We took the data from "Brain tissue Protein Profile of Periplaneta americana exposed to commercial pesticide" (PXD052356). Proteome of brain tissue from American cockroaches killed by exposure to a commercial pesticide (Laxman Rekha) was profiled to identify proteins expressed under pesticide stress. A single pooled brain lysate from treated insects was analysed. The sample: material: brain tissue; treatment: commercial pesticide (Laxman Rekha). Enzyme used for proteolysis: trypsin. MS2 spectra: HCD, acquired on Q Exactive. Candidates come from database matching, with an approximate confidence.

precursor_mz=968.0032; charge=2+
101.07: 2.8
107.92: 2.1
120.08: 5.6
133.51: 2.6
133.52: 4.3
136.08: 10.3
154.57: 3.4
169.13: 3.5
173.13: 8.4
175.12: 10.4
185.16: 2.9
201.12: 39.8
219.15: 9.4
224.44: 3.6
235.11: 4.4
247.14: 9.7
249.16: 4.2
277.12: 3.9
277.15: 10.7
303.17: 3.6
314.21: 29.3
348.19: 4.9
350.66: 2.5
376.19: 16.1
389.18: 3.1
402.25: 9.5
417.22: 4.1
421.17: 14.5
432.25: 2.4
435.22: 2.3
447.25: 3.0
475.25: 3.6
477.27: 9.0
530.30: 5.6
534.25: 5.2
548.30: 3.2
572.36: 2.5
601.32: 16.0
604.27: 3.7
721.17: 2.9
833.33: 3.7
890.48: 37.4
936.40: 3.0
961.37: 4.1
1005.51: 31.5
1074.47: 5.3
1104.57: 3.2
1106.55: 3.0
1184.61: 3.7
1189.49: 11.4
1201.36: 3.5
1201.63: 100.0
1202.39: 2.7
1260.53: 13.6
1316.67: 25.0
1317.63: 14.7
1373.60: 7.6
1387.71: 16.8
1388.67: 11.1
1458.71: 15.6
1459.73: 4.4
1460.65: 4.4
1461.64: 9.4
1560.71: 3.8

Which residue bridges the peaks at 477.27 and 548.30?
The gap amounts to 71.03; the matching residue is alanine (A) at residue mass 71.04.

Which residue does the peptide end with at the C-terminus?
R (arginine).

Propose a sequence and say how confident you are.
TVLYAADPVN(deam)GFNAVVQR [99%]

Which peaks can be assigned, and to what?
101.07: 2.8 Q immonium
107.92: 2.1 unknown
120.08: 5.6 F immonium
133.51: 2.6 unknown
133.52: 4.3 unknown
136.08: 10.3 Y immonium
154.57: 3.4 unknown
169.13: 3.5 unknown
173.13: 8.4 a2
175.12: 10.4 y1
185.16: 2.9 unknown
201.12: 39.8 b2
219.15: 9.4 unknown
224.44: 3.6 unknown
235.11: 4.4 int(YA)
247.14: 9.7 unknown
249.16: 4.2 int(LY-CO)
277.12: 3.9 unknown
277.15: 10.7 int(LY)
303.17: 3.6 y2
314.21: 29.3 b3
348.19: 4.9 int(LYA)
350.66: 2.5 unknown
376.19: 16.1 unknown
389.18: 3.1 unknown
402.25: 9.5 y3
417.22: 4.1 unknown
421.17: 14.5 int(YAAD)
432.25: 2.4 unknown
435.22: 2.3 unknown
447.25: 3.0 unknown
475.25: 3.6 unknown
477.27: 9.0 b4
530.30: 5.6 b5-H2O
534.25: 5.2 unknown
548.30: 3.2 b5
572.36: 2.5 y5
601.32: 16.0 y11^2+
604.27: 3.7 unknown
721.17: 2.9 unknown
833.33: 3.7 unknown
890.48: 37.4 y8
936.40: 3.0 unknown
961.37: 4.1 unknown
1005.51: 31.5 y9
1074.47: 5.3 unknown
1104.57: 3.2 y10
1106.55: 3.0 unknown
1184.61: 3.7 y11-NH3
1189.49: 11.4 unknown
1201.36: 3.5 unknown
1201.63: 100.0 y11
1202.39: 2.7 unknown
1260.53: 13.6 unknown
1316.67: 25.0 y12
1317.63: 14.7 unknown
1373.60: 7.6 unknown
1387.71: 16.8 y13
1388.67: 11.1 unknown
1458.71: 15.6 y14
1459.73: 4.4 unknown
1460.65: 4.4 unknown
1461.64: 9.4 unknown
1560.71: 3.8 unknown

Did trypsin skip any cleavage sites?
No missed sites.